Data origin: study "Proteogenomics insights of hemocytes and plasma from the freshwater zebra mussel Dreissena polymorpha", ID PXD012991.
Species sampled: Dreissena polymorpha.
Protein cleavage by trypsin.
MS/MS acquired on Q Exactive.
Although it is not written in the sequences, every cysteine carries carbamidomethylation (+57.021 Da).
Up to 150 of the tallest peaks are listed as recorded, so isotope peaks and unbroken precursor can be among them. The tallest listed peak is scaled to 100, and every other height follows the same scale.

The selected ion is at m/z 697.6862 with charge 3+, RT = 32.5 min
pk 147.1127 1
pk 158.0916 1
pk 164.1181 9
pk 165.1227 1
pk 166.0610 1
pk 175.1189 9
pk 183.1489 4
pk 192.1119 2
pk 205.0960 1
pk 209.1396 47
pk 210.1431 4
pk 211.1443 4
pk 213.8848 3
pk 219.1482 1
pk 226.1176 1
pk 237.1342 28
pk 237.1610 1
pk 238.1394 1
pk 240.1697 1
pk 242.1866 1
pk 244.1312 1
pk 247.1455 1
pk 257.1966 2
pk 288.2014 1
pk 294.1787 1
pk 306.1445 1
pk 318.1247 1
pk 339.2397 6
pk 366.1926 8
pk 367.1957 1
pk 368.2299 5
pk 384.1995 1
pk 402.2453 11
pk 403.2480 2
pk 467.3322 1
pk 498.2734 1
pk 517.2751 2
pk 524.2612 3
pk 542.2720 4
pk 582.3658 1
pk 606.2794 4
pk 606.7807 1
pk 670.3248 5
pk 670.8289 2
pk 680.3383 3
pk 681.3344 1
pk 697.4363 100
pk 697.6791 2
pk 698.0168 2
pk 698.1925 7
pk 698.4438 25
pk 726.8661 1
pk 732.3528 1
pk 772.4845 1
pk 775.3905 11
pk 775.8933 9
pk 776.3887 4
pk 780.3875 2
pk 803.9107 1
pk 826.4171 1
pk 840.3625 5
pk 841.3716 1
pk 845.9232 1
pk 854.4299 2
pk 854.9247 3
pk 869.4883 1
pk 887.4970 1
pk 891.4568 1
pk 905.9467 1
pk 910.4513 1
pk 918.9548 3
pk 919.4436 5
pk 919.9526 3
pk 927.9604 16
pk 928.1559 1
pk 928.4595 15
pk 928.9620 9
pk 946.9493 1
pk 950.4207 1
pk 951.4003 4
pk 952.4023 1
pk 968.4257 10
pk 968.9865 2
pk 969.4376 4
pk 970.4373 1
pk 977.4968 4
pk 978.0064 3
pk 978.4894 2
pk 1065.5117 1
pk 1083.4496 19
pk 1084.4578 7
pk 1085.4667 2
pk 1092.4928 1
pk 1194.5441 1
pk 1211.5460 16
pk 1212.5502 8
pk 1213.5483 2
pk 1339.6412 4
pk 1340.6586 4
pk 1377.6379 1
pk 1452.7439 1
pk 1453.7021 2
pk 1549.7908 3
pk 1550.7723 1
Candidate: HVFGTPLKKDQCYDNIR, probability 99%
Calculated monoisotopic mass: 2090.0367 Da | Error: +0.0 ppm | Bonds covered: 15 of 16 | Protein: Coronin (DPMN_178952, A0A9D4EDQ1) | Protein positions: 12-28 | Precursor neutral mass: 2090.037 Da | Stretches of unproven order: G4-T5
Assigned peaks: 175.1189 = y1; 288.2014 = y2; 402.2453 = y3; 517.2751 = y4; 680.3383 = y5; 840.3625 = y6; 968.4257 = y7; 1083.4496 = y8; 1211.5460 = y9; 606.2794 = y9^2; 1339.6412 = y10; 670.3248 = y10^2; 726.8661 = y11^2; 1549.7908 = y12; 775.3905 = y12^2; 854.4299 = y14^2; 927.9604 = y15^2; 977.4968 = y16^2; 237.1342 = b2; 384.1995 = b3; 542.2720 = b5; 158.0916 = y1-NH3; 950.4207 = y7-H2O; 951.4003 = y7-NH3; 845.9232 = y14-NH3^2; 918.9548 = y15-H2O^2; 919.4436 = y15-NH3^2; 968.9865 = y16-NH3^2; 366.1926 = b3-H2O; 524.2612 = b5-H2O; 209.1396 = a2; 183.1489 = int(PL-CO); 205.0960 = int(FG); 211.1443 = int(PL); 219.1482 = int(VF-CO); 242.1866 = int(LK); 244.1312 = int(KD); 247.1455 = int(VF); 257.1966 = int(KK); 306.1445 = int(FGT); 339.2397 = int(PLK); 467.3322 = int(PLKK); 210.1431 = a2+i; 238.1394 = b2+i; 367.1957 = b3-H2O+i; 403.2480 = y3+i; 606.7807 = y9^2+i; 670.8289 = y10^2+i; 775.8933 = y12^2+i; 776.3887 = y12^2+2i; 841.3716 = y6+i; 854.9247 = y14^2+i; 919.9526 = y15-NH3^2+i; 928.4595 = y15^2+i; 928.9620 = y15^2+2i; 952.4023 = y7-NH3+i; 969.4376 = y7+i; 970.4373 = y7+2i; 978.0064 = y16^2+i; 1084.4578 = y8+i; 1085.4667 = y8+2i; 1212.5502 = y9+i; 1213.5483 = y9+2i